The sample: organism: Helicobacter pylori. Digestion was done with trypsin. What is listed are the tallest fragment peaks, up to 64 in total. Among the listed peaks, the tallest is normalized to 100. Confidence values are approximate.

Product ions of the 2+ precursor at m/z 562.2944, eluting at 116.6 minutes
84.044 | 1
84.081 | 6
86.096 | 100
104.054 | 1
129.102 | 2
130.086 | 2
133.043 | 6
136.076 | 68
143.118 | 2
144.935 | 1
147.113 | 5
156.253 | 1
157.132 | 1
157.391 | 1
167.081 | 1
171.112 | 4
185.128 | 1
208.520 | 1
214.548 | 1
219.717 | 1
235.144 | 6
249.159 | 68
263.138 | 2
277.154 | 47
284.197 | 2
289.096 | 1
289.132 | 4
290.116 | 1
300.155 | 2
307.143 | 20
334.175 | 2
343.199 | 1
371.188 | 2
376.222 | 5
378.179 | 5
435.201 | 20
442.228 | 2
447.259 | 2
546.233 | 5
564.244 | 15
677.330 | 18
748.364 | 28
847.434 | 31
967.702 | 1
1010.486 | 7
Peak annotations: 147.113 (y1); 307.143 (y2); 378.179 (y3); 435.201 (y4); 564.244 (y5); 677.330 (y6); 748.364 (y7); 847.434 (y8); 1010.486 (y9); 277.154 (b2); 376.222 (b3); 447.259 (b4); 129.102 (y1-H2O); 130.086 (y1-NH3); 289.132 (y2-H2O); 290.116 (y2-NH3); 546.233 (y5-H2O); 249.159 (a2); 143.118 (internal-VA-CO); 157.132 (internal-AL-CO); 171.112 (internal-VA); 185.128 (internal-AL); 235.144 (internal-YV-CO); 263.138 (internal-YV); 284.197 (internal-VAL); 289.096 (internal-GAC[Carbamidomethyl]); 300.155 (internal-LEG); 334.175 (internal-YVA); 84.044 (E-H2O immonium); 84.081 (K-NH3 immonium); 86.096 (L/I immonium); 133.043 (C(cam) immonium); 136.076 (Y immonium)
Candidate: IYVALEGAC[Carbamidomethyl]K (0.99)
Modified residues: carbamidomethylation on C9 | Elemental formula: C50H82N12O15S | Monoisotopic mass: 1122.5743 Da | Precursor mass error: -0.1 ppm | Backbone bonds with an ion: 9 of 9 | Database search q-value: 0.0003 | Measured neutral mass: 1122.574 Da